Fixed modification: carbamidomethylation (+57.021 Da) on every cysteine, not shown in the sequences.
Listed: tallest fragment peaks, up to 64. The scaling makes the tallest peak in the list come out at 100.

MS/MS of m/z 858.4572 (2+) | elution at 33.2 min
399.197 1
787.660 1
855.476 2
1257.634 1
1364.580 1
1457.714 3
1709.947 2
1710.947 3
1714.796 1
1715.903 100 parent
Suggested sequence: IGLRPGESMTVDEAIK
Assignment confidence: about even, 60%
Measured neutral mass: 1714.900 Da

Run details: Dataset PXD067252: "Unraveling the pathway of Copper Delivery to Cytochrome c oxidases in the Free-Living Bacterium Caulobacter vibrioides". Taxonomy: Caulobacter vibrioides NA1000. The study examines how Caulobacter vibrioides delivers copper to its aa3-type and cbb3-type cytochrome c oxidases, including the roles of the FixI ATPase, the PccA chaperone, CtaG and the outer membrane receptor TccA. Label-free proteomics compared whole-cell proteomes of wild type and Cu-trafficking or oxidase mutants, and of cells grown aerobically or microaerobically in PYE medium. Sample conditions: strain: NA1000; material: whole cells. For digestion, trypsin was used. MS instrument: timsTOF Pro.